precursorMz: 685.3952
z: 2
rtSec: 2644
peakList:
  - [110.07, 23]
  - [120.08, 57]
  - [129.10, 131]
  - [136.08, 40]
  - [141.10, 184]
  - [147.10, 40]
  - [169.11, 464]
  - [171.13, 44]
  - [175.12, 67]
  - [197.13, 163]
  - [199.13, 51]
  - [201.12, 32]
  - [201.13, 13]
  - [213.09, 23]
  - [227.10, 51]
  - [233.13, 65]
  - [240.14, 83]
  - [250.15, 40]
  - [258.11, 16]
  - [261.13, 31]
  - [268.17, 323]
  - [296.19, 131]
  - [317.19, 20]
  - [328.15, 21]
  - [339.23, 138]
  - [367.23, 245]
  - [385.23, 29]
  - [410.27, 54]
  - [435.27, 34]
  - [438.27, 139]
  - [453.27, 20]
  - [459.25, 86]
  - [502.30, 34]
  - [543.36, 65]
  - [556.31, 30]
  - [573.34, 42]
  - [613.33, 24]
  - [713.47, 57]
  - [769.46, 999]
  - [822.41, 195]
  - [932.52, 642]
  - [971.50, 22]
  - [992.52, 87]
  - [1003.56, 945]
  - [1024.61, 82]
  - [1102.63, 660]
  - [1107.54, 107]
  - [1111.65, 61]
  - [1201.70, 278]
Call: APVVAYPELIAAR
Assignment confidence: 99%
Formula: C64H104N16O17
Theoretical neutral mass: 1368.7765 Da
Mass error: -0.5 ppm
Share of listed intensity explained: 71%
Cleavages seen: 8 of 12
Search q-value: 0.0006
Residues whose order the peaks leave open: A1-P2, P7-E8
Peaks accounted for:
- y1, 175.12
- y3, 317.19
- y5, 543.36
- y7, 769.46
- y7 2+, 385.23
- y8, 932.52
- y9, 1003.56
- y10, 1102.63
- y11, 1201.70
- b3, 268.17
- b4, 367.23
- b5, 438.27
- b3-H2O, 250.15
- a2, 141.10
- a5, 410.27
- PV internal, 197.13
- PE internal, 227.10
- PVV internal, 296.19
- PELI internal, 453.27
- Y immonium, 136.08

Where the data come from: Enzyme: trypsin.